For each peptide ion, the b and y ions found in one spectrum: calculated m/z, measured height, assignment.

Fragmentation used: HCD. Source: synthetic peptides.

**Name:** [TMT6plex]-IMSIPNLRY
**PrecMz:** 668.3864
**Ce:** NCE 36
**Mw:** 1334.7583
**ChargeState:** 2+
182.081|7 y1
338.182|16 y2
343.254|51 b1
451.266|10 y3
474.295|23 b2
561.327|70 b3
662.362|45 y5
674.411|100 b4
775.446|19 y6
862.478|25 y7
885.507|33 b6
993.519|65 y8

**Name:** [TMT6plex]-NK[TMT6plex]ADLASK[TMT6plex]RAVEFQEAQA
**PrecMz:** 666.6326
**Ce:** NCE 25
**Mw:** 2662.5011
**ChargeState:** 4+
218.114|30 y2
289.151|10 y3
351.239|4 b2^2+
386.758|4 b3^2+
418.193|3 y4
444.271|49 b4^2+
536.332|1 b6^2+
558.021|4 b9^3+
581.700|2 b10^3+
614.722|4 b11^3+
657.737|9 b12^3+
706.759|5 b13^3+
749.446|14 b14^3+
774.106|1 y17^3+
792.460|37 b15^3+
816.139|100 b16^3+
858.825|8 b17^3+
887.535|1 b4
888.994|8 y14^2+

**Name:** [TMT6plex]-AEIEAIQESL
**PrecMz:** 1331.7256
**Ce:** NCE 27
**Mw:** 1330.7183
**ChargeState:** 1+
301.207|5 b1
430.250|17 b2
476.235|2 y4
543.334|21 b3
672.377|45 b4
743.414|72 b5
856.498|100 b6
984.556|47 b7
1113.599|56 b8
1200.631|28 b9

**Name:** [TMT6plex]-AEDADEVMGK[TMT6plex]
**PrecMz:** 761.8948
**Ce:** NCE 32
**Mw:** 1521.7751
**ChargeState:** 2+
301.207|30 b1
376.276|21 y1
430.250|28 b2
433.297|46 y2
545.277|100 b3
564.338|50 y3
616.314|15 b4
663.406|30 y4
731.341|74 b5
792.449|61 y5
860.383|51 b6
907.476|18 y6
959.452|46 b7
978.513|66 y7
1090.492|28 b8
1093.540|25 y8
1147.514|11 b9
1222.582|16 y9

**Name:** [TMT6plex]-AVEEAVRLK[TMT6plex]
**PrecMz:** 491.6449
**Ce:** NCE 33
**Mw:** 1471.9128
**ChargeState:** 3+
245.184|2 y2^2+
301.207|10 b1
323.234|3 y3^2+
372.768|3 y4^2+
376.276|38 y1
400.276|10 b2
408.287|100 y5^2+
472.808|57 y6^2+
489.360|44 y2
492.787|31 b7^2+
529.318|38 b3
537.329|5 y7^2+
549.329|6 b8^2+
586.864|15 y8^2+
729.398|25 b5
828.466|5 b6

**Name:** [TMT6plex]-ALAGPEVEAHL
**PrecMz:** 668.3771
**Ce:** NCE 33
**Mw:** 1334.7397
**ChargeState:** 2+
269.161|100 y2
301.207|11 b1
340.198|29 y3
414.291|14 b2
469.241|9 y4
485.328|17 b3
542.350|17 b4
568.309|5 y5
602.830|35 b10^2+
768.445|27 b6
794.404|1 y7
851.426|2 y8
867.514|12 b7
922.463|2 y9
996.556|29 b8
1035.547|2 y10
1067.593|49 b9

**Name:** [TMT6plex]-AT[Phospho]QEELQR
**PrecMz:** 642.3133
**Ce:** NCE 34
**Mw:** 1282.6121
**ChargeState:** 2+
175.119|100 y1
301.207|48 b1
303.178|15 y2
416.262|70 y3
482.221|30 b2
545.304|49 y4
610.280|8 b3
674.347|20 y5
739.323|19 b4
802.405|90 y6
868.365|31 b5
981.449|14 b6
1109.508|11 b7

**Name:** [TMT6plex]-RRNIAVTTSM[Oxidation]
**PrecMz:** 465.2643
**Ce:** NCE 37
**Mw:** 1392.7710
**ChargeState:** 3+
166.053|100 y1
253.085|32 y2
271.690|3 b2^2+
328.711|11 b3^2+
385.253|8 b4^2+
386.271|8 b1
420.772|39 b5^2+
470.306|28 b6^2+
520.830|18 b7^2+
571.354|25 b8^2+
614.870|4 b9^2+
840.537|3 b5

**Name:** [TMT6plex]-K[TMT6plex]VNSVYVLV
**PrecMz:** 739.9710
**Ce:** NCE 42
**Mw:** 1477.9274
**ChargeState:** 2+
231.170|10 y2
444.289|100 b4^2+
493.824|100 b5^2+
575.355|59 b6^2+
587.428|9 b1
624.889|6 b7^2+
686.497|3 b2
800.539|6 b3
887.571|11 b4
986.640|10 b5
1149.703|6 b6